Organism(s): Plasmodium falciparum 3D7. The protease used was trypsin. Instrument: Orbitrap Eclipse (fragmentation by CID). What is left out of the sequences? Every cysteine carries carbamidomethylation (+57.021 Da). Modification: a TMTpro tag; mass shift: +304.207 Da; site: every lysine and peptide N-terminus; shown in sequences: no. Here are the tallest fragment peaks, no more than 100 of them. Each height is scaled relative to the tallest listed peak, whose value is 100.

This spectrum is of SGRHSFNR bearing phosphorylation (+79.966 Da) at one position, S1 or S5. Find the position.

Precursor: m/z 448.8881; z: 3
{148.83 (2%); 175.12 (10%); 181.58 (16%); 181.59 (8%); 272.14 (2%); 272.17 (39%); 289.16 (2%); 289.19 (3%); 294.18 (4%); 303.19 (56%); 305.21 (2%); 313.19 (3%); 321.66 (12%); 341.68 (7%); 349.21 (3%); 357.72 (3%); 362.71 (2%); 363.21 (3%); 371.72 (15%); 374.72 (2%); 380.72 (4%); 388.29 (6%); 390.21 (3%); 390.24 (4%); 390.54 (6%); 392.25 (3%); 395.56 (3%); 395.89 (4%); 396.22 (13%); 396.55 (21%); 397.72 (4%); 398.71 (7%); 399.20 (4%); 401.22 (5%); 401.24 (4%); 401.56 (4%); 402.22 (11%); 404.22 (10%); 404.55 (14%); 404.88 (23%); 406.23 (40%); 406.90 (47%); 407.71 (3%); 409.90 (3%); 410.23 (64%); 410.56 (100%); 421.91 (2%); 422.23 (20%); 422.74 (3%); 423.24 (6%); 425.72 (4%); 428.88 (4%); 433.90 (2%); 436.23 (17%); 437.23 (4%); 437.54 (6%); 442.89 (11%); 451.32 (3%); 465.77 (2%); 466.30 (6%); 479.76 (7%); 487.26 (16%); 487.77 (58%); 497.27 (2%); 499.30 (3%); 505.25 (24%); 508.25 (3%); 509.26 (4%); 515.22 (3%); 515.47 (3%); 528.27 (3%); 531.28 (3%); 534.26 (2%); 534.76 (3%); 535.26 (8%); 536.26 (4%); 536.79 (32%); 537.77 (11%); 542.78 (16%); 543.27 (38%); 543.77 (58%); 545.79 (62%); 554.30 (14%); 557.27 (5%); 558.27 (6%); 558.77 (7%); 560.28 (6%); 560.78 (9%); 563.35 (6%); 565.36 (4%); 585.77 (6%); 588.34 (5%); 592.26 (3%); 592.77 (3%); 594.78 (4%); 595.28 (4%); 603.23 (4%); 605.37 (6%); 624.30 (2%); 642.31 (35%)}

It is S5, and not S1, that fits b3++ at 303.19, b4++ at 371.72 and b3 at 605.37. Site assignment: S5 (SGRHS(ph)FNR).

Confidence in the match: 0.99
Peak annotations:
- b3++, 303.19
- b5-H3PO4++, 406.23
- y5-H3PO4, 642.31
- b7-H3PO4++, 536.79
- y4-H3PO4, 505.25
- y3, 436.23
- b4++, 371.72
- y5-H3PO4++, 321.66
- precursor-H2O+++, 442.89
- y1, 175.12
- b6-H3PO4++, 479.76
- b7++, 585.77
- b3, 605.37
- b3-NH3, 588.34
- y4, 603.23
- b3-H2O++, 294.18
- b4-NH3++, 363.21
- b1, 392.25
- y2-NH3, 272.14
- y2, 289.16
- b4-H2O++, 362.71
- intact tag, 305.21